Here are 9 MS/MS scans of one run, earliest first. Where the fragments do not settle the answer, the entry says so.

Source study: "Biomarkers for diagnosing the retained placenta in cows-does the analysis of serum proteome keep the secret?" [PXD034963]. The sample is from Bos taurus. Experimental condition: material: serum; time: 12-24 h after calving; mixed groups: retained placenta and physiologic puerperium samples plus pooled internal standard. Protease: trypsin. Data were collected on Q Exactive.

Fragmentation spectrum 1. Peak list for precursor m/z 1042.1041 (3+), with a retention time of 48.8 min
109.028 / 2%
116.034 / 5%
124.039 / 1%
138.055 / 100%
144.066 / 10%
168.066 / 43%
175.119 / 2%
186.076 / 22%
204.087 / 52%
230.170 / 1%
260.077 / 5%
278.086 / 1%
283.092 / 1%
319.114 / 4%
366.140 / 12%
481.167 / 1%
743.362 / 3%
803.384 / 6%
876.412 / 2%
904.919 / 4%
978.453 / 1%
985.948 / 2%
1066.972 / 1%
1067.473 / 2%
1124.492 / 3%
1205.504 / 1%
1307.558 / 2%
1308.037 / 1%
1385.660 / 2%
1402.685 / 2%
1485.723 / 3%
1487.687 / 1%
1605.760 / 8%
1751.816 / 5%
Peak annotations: no assignments
Shortlist: unidentified

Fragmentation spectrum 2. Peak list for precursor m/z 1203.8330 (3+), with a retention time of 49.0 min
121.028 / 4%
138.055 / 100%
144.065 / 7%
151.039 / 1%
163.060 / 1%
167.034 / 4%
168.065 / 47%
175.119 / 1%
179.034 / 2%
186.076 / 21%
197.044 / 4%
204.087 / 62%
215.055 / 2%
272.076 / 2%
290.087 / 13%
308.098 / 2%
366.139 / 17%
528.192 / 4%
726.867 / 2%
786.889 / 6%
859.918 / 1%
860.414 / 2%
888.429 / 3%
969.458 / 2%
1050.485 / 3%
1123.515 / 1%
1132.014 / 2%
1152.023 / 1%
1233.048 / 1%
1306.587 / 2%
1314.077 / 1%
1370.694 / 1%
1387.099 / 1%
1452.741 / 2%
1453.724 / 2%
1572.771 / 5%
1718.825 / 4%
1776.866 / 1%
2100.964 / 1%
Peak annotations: no assignments
Shortlist: no peptide assigned

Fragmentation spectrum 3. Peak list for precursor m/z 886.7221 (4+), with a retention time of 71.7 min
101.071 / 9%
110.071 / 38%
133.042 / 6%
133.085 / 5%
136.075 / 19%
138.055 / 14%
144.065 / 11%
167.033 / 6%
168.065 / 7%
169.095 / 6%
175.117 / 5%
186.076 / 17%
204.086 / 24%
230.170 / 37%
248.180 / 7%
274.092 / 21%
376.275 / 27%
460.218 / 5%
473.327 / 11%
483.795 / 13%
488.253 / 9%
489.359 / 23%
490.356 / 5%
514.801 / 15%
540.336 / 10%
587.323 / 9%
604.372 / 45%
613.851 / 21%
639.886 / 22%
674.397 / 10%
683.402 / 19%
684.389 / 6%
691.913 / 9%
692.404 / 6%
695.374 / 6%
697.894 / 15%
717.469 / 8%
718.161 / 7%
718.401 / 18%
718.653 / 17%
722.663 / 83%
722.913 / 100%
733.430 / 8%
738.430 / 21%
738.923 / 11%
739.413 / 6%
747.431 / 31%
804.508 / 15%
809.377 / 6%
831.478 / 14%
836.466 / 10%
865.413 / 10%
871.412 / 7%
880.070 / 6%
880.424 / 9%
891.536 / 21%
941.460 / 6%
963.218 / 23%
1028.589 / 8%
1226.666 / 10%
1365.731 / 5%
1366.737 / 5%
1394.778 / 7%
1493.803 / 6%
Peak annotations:
376.275,y1
489.359,y2
717.469,y4
804.508,y5
891.536,y6
1028.589,y7
514.801,y7 2+
613.851,y9 2+
1394.778,y11
697.894,y11 2+
483.795,b4 2+
540.336,b5 2+
604.372,b6 2+
639.886,b7 2+
683.402,b8 2+
747.431,b9 2+
831.478,b11 2+
695.374,b15 3+
674.397,b8-H2O 2+
738.430,b9-H2O 2+
738.923,b9-NH3 2+
138.055,ox HexNAc fragment
144.065,ox HexNAc fragment
168.065,ox HexNAc-2H2O
186.076,ox HexNAc-H2O
204.086,ox HexNAc
274.092,ox NeuAc-H2O
722.663,Y0 4+
963.218,Y0 3+
169.095,internal-PA
101.071,imm Q
110.071,imm H
230.170,cleaved tag
722.913,Y0 4+ M+1
Shortlist: {"(+229.16)-K(+229.16)TFMLQASQPAPTHSSLDIK(+229.16) + O-linked sugar of composition HexNAc1Hex1NeuAc1 (+656.228 Da) (site open)": "highly likely, 90%"}

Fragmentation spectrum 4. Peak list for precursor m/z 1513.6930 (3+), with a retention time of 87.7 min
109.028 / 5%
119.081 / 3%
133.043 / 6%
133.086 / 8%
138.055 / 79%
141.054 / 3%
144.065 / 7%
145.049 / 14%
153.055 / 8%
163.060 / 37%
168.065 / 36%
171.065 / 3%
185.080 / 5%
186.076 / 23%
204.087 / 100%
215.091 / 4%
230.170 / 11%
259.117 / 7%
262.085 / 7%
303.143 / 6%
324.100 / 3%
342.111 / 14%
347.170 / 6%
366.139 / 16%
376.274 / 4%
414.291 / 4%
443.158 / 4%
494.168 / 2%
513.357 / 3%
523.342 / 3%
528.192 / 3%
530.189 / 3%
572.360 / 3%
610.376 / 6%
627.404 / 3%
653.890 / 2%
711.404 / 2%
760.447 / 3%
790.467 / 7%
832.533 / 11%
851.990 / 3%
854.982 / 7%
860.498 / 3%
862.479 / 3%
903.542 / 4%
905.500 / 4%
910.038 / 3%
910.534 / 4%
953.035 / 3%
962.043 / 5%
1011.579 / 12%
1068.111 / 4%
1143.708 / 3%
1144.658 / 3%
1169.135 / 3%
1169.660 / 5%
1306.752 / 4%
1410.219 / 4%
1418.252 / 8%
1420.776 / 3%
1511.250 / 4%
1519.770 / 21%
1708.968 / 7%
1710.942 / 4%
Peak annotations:
342.111,y2
443.158,y3
530.189,y4
832.533,b4
1143.708,b7
572.360,b7 2+
653.890,b8 2+
760.447,b10 2+
860.498,b12 2+
910.038,b13 2+
324.100,y2-H2O
851.990,b12-NH3 2+
1144.658,b18-H2O 2+
138.055,ox HexNAc fragment
144.065,ox HexNAc fragment
168.065,ox HexNAc-2H2O
186.076,ox HexNAc-H2O
204.087,ox HexNAc
366.139,ox HexHexNAc
528.192,ox Hex2HexNAc
1418.252,Y0 2+
1519.770,Y1 2+
262.085,internal-TC(+57.02)
133.043,imm C(cam)
230.170,cleaved tag
910.534,b13 2+ M+1
Shortlist: {"(+229.16)-STGK(+229.16)PTLYN(+1702.58)VSLVLSDTASTC(+57.02)Y selected as M+1": "highly likely, 90%"}
Formula: C183[13C]8H311N29[15N]2O91S; Calculated mass: 4537.0591 Da

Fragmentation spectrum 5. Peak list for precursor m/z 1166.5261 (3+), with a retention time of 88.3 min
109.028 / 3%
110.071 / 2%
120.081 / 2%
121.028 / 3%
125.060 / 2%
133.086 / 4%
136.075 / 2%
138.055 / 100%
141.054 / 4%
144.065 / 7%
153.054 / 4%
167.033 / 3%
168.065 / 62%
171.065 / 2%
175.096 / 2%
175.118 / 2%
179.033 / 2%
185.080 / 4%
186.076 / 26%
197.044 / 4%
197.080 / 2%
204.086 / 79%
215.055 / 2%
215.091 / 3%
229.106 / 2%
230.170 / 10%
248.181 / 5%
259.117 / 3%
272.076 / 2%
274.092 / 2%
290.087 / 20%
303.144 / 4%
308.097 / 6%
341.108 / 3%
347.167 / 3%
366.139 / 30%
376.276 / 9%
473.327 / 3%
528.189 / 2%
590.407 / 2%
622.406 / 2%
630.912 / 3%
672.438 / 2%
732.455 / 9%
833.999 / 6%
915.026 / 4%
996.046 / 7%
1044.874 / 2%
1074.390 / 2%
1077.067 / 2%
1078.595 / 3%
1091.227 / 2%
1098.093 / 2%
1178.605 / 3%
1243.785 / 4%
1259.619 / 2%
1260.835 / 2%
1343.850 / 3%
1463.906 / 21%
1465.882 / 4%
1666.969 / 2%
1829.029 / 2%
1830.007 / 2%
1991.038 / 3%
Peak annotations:
376.276,y1
590.407,y3
138.055,ox HexNAc fragment
144.065,ox HexNAc fragment
168.065,ox HexNAc-2H2O
186.076,ox HexNAc-H2O
204.086,ox HexNAc
290.087,ox NeuGc-H2O
308.097,ox NeuGc
366.139,ox HexHexNAc
528.189,ox Hex2HexNAc
630.912,Y0 2+
732.455,Y1 2+
833.999,Y2 2+
915.026,Y3 2+
996.046,Y4 2+
1077.067,Y5 2+
1260.835,Y0
1463.906,Y1
1666.969,Y2
1829.029,Y3
230.170,cleaved tag
Shortlist: {"(+229.16)-NLTLTIK(+229.16), glycosylated (about 2237 Da of glycan, composition uncertain)": "highly likely, 90%"}

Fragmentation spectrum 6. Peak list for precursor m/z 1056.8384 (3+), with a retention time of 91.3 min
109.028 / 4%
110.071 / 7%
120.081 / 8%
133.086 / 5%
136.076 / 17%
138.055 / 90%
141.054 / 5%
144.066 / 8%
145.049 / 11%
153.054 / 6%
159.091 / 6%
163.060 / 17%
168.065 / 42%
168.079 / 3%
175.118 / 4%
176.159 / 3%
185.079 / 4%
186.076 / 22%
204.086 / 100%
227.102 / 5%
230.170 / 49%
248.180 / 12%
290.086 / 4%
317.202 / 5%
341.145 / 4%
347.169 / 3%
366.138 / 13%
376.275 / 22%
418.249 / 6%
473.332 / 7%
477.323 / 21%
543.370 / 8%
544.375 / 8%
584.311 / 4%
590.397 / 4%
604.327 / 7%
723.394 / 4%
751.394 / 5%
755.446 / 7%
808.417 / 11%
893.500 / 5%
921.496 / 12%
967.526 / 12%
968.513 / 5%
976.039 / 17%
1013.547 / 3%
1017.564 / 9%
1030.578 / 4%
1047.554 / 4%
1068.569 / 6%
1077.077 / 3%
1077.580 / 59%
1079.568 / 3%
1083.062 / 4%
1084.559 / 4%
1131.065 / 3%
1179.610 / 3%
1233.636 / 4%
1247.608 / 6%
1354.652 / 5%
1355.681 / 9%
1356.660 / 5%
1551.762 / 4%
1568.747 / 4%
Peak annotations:
376.275,y1
477.323,y2
590.397,y3
1030.578,y6
317.202,b1
418.249,b2
604.327,b3
751.394,b4
808.417,b5
921.496,b6
1084.559,b7
1247.608,b8
1013.547,y6-NH3
893.500,a6
138.055,ox HexNAc fragment
144.066,ox HexNAc fragment
168.065,ox HexNAc-2H2O
186.076,ox HexNAc-H2O
204.086,ox HexNAc
366.138,ox HexHexNAc
976.039,Y0 2+
1077.580,Y1 2+
120.081,imm F
136.076,imm Y
159.091,imm W
230.170,cleaved tag
Shortlist: {"(+229.16)-STWFGIYYN(+1216.42)ITK(+229.16) selected as M+1": "highly likely, 90%"}
Formula: C135[13C]8H217N19[15N]2O58; Calculated mass: 3166.4885 Da

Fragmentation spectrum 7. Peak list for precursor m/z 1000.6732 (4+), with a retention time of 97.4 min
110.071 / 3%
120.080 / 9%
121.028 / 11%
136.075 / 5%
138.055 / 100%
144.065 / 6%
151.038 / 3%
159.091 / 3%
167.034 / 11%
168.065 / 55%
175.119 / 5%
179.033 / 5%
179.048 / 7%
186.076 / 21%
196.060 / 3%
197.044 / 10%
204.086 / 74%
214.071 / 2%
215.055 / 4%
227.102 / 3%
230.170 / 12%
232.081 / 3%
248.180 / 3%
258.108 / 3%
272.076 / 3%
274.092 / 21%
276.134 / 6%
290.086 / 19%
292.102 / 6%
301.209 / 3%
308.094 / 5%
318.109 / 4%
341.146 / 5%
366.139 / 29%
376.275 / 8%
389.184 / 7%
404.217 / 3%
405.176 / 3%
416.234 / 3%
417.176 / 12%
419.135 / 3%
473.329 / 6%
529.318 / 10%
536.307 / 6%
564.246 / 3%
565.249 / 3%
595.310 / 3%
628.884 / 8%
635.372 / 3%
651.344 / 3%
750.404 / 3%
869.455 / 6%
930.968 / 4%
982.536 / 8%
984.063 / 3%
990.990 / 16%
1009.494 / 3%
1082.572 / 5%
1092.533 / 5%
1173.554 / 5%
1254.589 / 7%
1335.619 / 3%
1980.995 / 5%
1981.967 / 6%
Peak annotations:
175.119,y1
651.344,y5
301.209,b1
138.055,ox HexNAc fragment
144.065,ox HexNAc fragment
168.065,ox HexNAc-2H2O
186.076,ox HexNAc-H2O
204.086,ox HexNAc
274.092,ox NeuAc-H2O
290.086,ox NeuGc-H2O
292.102,ox NeuAc
308.094,ox NeuGc
366.139,ox HexHexNAc
990.990,Y1 2+
1092.533,Y2 2+
1173.554,Y3 2+
1254.589,Y4 2+
1335.619,Y5 2+
1980.995,Y1
120.080,imm F
136.075,imm Y
230.170,cleaved tag
Shortlist: {"(+229.16)-AAYYN(+2220.77)LSDEISFR selected as M+1": "highly likely, 90%"}
Formula: C162[13C]4H257N24[15N]O87; Calculated mass: 3997.6559 Da

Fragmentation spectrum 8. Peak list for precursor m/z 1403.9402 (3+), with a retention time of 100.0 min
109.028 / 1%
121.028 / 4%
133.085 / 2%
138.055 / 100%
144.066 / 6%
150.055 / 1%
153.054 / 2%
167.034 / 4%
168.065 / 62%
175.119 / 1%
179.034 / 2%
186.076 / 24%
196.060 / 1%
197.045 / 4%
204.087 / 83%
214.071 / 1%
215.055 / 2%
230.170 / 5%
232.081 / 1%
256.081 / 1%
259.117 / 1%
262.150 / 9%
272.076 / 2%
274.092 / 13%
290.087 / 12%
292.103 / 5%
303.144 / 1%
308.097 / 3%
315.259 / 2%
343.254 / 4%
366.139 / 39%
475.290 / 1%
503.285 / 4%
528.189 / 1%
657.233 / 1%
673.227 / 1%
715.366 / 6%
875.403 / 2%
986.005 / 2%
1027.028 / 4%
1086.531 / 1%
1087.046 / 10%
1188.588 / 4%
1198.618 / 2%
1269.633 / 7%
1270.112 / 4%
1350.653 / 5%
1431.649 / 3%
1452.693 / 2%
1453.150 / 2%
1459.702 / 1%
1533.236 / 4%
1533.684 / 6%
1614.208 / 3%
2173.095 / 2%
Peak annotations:
175.119,y1
262.150,y2
343.254,b1
503.285,b2
715.366,b4
875.403,b5
1198.618,b8
315.259,a1
475.290,a2
138.055,ox HexNAc fragment
144.066,ox HexNAc fragment
168.065,ox HexNAc-2H2O
186.076,ox HexNAc-H2O
204.087,ox HexNAc
366.139,ox HexHexNAc
528.189,ox Hex2HexNAc
1087.046,Y1 2+
1188.588,Y2 2+
1350.653,Y4 2+
1431.649,Y5 2+
2173.095,Y1
230.170,cleaved tag
Shortlist: {"(+229.16)-LC(+57.02)PDC(+57.02)PLLAPLNDSR with an N-glycan of about 2239 Da, composition not settled, taking the precursor as the M+1 isotope peak": "highly likely, 90%"}

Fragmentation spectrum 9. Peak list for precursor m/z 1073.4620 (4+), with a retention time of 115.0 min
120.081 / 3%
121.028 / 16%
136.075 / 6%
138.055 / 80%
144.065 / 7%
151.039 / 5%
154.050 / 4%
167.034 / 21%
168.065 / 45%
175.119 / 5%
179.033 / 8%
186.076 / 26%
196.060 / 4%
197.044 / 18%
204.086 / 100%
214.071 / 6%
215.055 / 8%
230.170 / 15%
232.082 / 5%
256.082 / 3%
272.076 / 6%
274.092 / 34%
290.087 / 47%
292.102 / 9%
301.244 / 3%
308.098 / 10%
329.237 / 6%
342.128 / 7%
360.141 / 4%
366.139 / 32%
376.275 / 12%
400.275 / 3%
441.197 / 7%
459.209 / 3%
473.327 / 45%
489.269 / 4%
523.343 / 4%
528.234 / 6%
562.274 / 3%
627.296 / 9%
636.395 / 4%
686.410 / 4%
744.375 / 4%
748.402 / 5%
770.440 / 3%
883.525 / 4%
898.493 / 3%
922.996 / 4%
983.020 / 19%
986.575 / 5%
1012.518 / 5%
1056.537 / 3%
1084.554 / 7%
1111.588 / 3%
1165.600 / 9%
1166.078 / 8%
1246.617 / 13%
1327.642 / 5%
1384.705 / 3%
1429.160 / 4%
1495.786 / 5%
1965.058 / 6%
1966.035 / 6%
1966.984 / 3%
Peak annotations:
175.119,y1
329.237,b1
489.269,b2
301.244,a1
138.055,ox HexNAc fragment
144.065,ox HexNAc fragment
168.065,ox HexNAc-2H2O
186.076,ox HexNAc-H2O
204.086,ox HexNAc
274.092,ox NeuAc-H2O
290.087,ox NeuGc-H2O
292.102,ox NeuAc
308.098,ox NeuGc
366.139,ox HexHexNAc
983.020,Y1 2+
1084.554,Y2 2+
1165.600,Y3 2+
1246.617,Y4 2+
1327.642,Y5 2+
1965.058,Y1
120.081,imm F
230.170,cleaved tag
Shortlist: {"(+229.16)-VC(+57.02)PFAGILEN(+2527.86)GTVR selected as M+1": "highly likely, 90%"}
Formula: C170[13C]4H282N27[15N]O93S; Calculated mass: 4288.8023 Da; Taxon: Bos taurus